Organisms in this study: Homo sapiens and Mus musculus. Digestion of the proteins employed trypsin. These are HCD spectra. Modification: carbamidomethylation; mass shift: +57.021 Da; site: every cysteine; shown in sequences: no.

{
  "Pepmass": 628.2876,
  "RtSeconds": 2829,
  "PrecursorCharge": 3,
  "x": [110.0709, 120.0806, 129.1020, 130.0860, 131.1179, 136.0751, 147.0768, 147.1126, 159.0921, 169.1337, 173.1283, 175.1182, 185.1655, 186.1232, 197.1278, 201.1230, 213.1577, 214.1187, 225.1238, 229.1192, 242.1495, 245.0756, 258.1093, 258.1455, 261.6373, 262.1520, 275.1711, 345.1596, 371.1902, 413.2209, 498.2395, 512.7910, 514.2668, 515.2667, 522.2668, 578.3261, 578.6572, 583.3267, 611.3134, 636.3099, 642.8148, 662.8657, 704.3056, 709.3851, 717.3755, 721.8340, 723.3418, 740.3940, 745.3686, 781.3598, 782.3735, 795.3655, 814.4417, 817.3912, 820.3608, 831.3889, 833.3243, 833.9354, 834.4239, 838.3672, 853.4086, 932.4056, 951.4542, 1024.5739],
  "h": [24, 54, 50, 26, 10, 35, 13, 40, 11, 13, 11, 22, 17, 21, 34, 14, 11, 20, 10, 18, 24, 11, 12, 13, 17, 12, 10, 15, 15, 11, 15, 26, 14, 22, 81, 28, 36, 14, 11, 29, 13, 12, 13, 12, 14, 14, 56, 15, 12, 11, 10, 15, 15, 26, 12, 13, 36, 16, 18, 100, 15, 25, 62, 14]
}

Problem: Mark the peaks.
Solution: 136.08 Imm-Y, 175.12 y1, 225.12 b2-NH3, 242.15 b2, 261.64 y4²⁺, 262.15 y2, 371.19 b3, 522.27 y4, 636.31 y5, 723.34 y6, 820.36 y7-H2O, 833.32 b7, 838.37 y7, 932.41 b8, 951.45 y8

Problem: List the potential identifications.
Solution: IQEMSDEVLDSNPYSR
Confidence in the match: 99%

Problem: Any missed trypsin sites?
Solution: No site was missed.